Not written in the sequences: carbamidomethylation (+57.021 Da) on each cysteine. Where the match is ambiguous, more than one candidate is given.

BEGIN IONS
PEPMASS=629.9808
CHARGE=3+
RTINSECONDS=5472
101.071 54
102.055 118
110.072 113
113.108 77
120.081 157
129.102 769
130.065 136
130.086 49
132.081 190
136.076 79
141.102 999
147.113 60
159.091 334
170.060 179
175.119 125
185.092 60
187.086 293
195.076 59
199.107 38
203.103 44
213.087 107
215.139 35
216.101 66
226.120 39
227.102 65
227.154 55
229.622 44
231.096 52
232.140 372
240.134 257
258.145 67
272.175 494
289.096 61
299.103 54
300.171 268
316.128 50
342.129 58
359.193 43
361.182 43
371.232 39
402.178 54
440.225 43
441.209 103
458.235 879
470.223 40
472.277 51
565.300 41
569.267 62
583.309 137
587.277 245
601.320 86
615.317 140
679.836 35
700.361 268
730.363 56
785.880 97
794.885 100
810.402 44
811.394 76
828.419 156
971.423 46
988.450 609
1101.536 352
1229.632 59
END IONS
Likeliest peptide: LWETEKICQLEPEGR (very high)
PTMs: only the fixed ones; Protein match: Nesprin-3 (SYNE3, Q6ZMZ3); Residues: 44-58; Species: Homo sapiens; Measured neutral mass: 1886.921 Da
Ion assignments: 175.12 y1, 232.14 y2, 361.18 y3, 458.24 y4, 229.62 y4^2+, 587.28 y5, 700.36 y6, 828.42 y7, 988.45 y8, 1101.54 y9, 1229.63 y10, 615.32 y10^2+, 679.84 y11^2+, 730.36 y12^2+, 794.89 y13^2+, 300.17 b2, 440.23 y4-H2O, 441.21 y4-NH3, 569.27 y5-H2O, 810.40 y7-H2O, 811.39 y7-NH3, 971.42 y8-NH3, 785.88 y13-H2O^2+, 272.18 a2, 199.11 EP-CO internal, 203.10 ET-CO internal, 213.09 ET-H2O internal, 227.10 EP internal, 231.10 ET internal, 240.13 EK-H2O internal, 258.15 EK internal, 289.10 CQ internal, 316.13 WE internal, 359.19 TEK internal, 402.18 ICQ internal, 472.28 TEKI internal, 101.07 Q immonium, 102.06 E immonium, 159.09 W immonium

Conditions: Sample organism: Homo sapiens. Conditions of this sample: material: peripheral blood mononuclear cells; treatment: inflammatory stimulation; extract: nuclear proteins; method: Q Exactive LC-MS/MS. The protein sample was treated with trypsin for digestion. Fragmentation type: HCD.